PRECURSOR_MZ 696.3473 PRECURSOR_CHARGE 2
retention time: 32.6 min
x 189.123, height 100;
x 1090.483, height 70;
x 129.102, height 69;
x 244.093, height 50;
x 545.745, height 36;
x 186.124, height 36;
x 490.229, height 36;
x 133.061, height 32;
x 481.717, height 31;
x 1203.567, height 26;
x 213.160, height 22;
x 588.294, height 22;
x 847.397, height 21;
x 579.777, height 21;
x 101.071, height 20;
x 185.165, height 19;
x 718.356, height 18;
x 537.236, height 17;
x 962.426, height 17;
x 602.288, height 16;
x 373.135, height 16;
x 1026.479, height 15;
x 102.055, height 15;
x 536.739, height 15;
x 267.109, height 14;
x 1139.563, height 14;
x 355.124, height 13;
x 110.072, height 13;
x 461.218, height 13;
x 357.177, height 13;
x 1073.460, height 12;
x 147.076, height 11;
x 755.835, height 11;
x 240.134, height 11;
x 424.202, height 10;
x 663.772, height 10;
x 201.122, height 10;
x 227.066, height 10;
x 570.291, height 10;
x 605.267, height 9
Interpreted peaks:
- 189.123: y2
- 186.124: b2
- 461.218: b4
- 605.267: b6
- 718.356: b7
- 847.397: b8
- 424.202: b8++
- 962.426: b9
- 481.717: b9++
- 1090.483: b10
- 545.745: b10++
- 1203.567: b11
- 602.288: b11++
- 1026.479: b10-CH4SO
- 1073.460: b10-NH3
- 536.739: b10-H2O++
- 537.236: b10-NH3++
- 1139.563: b11-CH4SO
- 185.165: int. IV-CO
- 201.122: int. SL
- 213.160: int. IV
- 244.093: int. DQ
- 355.124: int. EDQ-H2O
- 357.177: int. DQI
- 373.135: int. EDQ
- 101.071: Imm-Q
- 102.055: Imm-E
Candidate peptides:
1. GKM(+15.99)QGSLEDQIVA (very strong)
Elemental formula: C57H98N16O22S
Share of listed intensity explained: 71%
Cleavages seen: 8 of 12
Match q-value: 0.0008
Neutral mass: 1390.680 Da
Residues the ladder does not order: G1-K2, M3-Q4, G5-S6, V12-A13

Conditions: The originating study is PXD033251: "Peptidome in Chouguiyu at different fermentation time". Source species: Siniperca chuatsi. Experimental condition: material: fermented fish (Chouguiyu); treatment: spontaneous fermentation; time: 8 days fermentation; extract: peptide extract (0.01 M HCl, ethanol deproteinised). The workflow contained no protease digestion step. The peptide ions were fragmented by HCD; the mass spectrometer was Q Exactive HF.